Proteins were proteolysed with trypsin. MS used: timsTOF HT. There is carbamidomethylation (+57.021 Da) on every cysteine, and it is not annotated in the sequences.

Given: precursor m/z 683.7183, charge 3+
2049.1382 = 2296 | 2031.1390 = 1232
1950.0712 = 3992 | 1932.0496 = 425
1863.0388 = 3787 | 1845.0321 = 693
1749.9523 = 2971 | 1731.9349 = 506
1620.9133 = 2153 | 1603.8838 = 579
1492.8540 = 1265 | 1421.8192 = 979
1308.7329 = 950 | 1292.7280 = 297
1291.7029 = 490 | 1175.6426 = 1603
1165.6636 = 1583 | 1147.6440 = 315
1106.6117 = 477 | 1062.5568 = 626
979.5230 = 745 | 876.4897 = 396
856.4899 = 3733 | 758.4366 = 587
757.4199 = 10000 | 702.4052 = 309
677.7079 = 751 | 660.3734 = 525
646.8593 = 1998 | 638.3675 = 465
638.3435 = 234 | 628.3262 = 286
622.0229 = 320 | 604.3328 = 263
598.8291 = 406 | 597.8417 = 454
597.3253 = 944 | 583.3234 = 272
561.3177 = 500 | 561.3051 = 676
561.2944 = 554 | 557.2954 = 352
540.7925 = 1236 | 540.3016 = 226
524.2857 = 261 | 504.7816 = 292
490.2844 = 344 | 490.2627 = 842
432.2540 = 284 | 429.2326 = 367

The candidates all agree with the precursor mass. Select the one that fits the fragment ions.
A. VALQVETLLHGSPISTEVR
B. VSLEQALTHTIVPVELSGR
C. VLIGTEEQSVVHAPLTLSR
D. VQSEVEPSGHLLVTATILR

Candidate B. Compare the matched b and y ions: 2 for A, 22 for B, 1 for C and 1 for D.

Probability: 99%
Annotation:
429.2326,b4
432.2540,y4
490.2627,b9++
540.7925,b10++
557.2954,b5
561.2944,y5
597.3253,b11++
604.3328,y11++
628.3262,b6
638.3435,b12-NH3++
646.8593,b12++
660.3734,y6
677.7079,precursor-H2O+++
702.4052,y13-H2O++
757.4199,y7
856.4899,y8
979.5230,b9
1062.5568,b10-H2O
1175.6426,b11-H2O
1291.7029,y12-NH3
1292.7280,b12
1308.7329,y12
1421.8192,y13
1492.8540,y14
1603.8838,y15-NH3
1620.9133,y15
1731.9349,y16-H2O
1749.9523,y16
1845.0321,y17-H2O
1863.0388,y17
1932.0496,y18-H2O
1950.0712,y18
2049.1382,precursor